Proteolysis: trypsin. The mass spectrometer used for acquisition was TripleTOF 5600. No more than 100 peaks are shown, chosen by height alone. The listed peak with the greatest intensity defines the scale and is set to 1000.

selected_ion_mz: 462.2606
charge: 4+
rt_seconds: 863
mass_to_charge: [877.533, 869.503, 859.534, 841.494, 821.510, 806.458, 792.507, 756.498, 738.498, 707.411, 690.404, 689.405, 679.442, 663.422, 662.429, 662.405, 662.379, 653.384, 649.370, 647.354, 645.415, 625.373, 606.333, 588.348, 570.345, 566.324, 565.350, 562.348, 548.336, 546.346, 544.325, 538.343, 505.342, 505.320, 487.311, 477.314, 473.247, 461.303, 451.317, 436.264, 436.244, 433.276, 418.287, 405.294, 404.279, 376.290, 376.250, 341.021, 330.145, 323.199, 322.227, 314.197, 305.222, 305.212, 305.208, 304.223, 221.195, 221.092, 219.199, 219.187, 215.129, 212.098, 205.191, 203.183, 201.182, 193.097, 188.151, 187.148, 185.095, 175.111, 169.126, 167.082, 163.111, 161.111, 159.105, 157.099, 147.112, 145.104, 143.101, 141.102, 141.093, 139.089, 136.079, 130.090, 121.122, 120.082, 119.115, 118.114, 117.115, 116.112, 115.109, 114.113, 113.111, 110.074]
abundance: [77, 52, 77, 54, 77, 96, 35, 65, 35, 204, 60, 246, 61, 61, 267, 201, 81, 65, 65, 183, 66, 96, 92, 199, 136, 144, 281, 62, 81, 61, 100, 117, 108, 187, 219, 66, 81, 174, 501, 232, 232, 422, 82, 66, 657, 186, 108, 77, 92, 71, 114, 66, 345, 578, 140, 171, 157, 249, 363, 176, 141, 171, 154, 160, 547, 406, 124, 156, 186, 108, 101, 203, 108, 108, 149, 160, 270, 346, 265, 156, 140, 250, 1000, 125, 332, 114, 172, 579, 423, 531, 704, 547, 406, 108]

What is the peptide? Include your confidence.
(itraq8)-VTTTIGYGSPNK(itraq8)
How sure: 0.99

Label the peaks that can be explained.
113.111: tag reporter, 114.113: tag reporter, 115.109: tag reporter, 116.112: tag reporter, 117.115: tag reporter, 118.114: tag reporter, 119.115: tag reporter, 121.122: tag reporter, 136.079: imm Y, 305.208: tag ion, 323.199: y3-NH3(2+), 376.290: a1, 404.279: b1, 451.317: y1, 487.311: b2-H2O, 505.320: b2, 548.336: y2-NH3, 565.350: y2, 588.348: b3-H2O, 662.405: y3, 689.405: b4-H2O, 690.404: b4-H2O isotope, 707.411: b4, 806.458: y5, 859.534: b6-H2O, 877.533: b6

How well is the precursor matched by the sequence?
Since the calculated m/z is 462.2687, the error works out to -17.5 ppm.

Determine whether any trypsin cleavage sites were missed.
No site was missed.